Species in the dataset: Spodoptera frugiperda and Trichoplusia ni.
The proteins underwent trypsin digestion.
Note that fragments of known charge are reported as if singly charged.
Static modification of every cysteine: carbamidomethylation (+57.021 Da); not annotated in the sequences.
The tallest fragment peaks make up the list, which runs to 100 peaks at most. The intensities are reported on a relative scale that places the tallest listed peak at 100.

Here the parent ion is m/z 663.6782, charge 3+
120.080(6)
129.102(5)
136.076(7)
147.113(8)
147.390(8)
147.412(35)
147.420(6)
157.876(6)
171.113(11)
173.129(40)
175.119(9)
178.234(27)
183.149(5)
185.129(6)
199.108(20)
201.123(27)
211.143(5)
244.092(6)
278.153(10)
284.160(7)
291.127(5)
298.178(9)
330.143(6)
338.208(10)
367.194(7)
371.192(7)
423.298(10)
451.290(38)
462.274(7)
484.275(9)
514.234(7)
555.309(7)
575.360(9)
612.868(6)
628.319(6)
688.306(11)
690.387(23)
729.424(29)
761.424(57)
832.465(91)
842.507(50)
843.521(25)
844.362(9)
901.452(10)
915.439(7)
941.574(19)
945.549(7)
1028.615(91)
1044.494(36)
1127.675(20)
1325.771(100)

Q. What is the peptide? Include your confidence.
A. TVTQEELNELAADIALMK
Certainty: very high, 99%
Other contenders: none

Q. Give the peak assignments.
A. y1 = 147.113 | y2 = 278.153 | y4 = 462.274 | y5 = 575.360 | y6 = 690.387 | y7 = 761.424 | y8 = 832.465 | y9 = 945.549 | b2 = 201.123 | b6 = 688.306 | b8 = 915.439 | b9 = 1044.494 | y1-H2O = 129.102 | b3-H2O = 284.160 | a2 = 173.129 | internal LAAD = 371.192

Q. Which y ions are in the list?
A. y1, y2, y4, y5, y6, y7, y8 and y9.

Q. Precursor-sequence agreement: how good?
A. By calculation the m/z is 663.6785, which means an error of -0.4 ppm.

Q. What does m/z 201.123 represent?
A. The signal at m/z 201.123 corresponds to b2, namely the first 2 residues (TV), charge 1+.